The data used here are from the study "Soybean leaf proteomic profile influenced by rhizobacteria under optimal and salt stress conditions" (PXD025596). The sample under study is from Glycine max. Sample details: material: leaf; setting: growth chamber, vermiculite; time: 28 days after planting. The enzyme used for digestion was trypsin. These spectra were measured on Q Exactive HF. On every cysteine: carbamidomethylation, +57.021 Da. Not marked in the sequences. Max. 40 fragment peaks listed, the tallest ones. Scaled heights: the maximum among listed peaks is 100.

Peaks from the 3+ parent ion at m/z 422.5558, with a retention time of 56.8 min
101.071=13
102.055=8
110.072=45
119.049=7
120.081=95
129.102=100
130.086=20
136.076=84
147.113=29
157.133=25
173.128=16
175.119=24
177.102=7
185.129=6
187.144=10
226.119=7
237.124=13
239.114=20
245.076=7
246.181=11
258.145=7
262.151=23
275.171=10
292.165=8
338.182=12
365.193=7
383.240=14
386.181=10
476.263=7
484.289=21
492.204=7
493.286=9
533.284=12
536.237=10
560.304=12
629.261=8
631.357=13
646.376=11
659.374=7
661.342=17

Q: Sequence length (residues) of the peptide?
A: 10 residues.

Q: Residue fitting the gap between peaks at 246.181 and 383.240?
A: The separation is 137.059, consistent with histidine (H) at residue mass 137.059.

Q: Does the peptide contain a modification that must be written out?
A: No reportable modification.

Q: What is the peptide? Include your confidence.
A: YKEDVFTHVK
How sure: 99%

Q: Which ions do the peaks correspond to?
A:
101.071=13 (?)
102.055=8 (immonium E)
110.072=45 (immonium H)
119.049=7 (?)
120.081=95 (immonium F)
129.102=100 (y1-H2O)
130.086=20 (y1-NH3)
136.076=84 (immonium Y)
147.113=29 (y1)
157.133=25 (?)
173.128=16 (?)
175.119=24 (?)
177.102=7 (?)
185.129=6 (?)
187.144=10 (?)
226.119=7 (?)
237.124=13 (?)
239.114=20 (TH internal)
245.076=7 (ED internal)
246.181=11 (y2)
258.145=7 (KE internal)
262.151=23 (?)
275.171=10 (?)
292.165=8 (b2)
338.182=12 (THV internal)
365.193=7 (?)
383.240=14 (y3)
386.181=10 (FTH internal)
476.263=7 (?)
484.289=21 (y4)
492.204=7 (?)
493.286=9 (?)
533.284=12 (?)
536.237=10 (b4)
560.304=12 (?)
629.261=8 (?)
631.357=13 (y5)
646.376=11 (?)
659.374=7 (?)
661.342=17 (?)
Another precursor seems to contribute: KINHLVGLDGAK, charge 3, m/z 422.25; its peaks: y3 275.171, b4 493.286, y6 560.304, y7 659.374